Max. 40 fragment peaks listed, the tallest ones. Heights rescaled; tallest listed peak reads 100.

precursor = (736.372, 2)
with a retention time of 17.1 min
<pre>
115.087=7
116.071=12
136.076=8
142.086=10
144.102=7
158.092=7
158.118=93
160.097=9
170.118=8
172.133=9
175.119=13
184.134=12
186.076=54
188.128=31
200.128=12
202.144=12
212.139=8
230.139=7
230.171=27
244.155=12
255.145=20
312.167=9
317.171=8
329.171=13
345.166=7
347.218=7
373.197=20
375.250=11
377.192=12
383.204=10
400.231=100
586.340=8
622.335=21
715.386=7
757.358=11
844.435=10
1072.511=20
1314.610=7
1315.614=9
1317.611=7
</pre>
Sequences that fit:
1. (+42.01)-ADK(+229.16)EAGGGDAGPR: 0.90
PTMs: acetylation on the N-terminus and a TMT 6/10/11-plex tag on K3
Monoisotopic mass: 1470.7266 Da
Matched intensity: 38%
Organism: Mus musculus
Observed mass: 1470.729 Da
Order not shown by the fragments: A1-D2, A5-D9, A10-P12
Identified fragments: 175.119 [y1], 400.231 [y4], 757.358 [y9], 622.335 [y11^2], 586.340 [b3], 715.386 [b4], 1072.511 [b9], 158.092 [y1-NH3], 255.145 [y2-NH3], 312.167 [y3-NH3], 383.204 [y4-NH3], 230.171 [cleaved tag]

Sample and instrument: Sample: Mus musculus. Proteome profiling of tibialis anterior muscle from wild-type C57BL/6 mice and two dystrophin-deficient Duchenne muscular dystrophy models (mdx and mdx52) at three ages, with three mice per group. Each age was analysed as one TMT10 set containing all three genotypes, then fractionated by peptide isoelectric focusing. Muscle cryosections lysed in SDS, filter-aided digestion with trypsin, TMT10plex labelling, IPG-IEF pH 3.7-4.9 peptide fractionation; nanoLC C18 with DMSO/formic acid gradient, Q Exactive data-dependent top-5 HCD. The digesting enzyme was trypsin. Instrument: Q Exactive (fragmentation by HCD).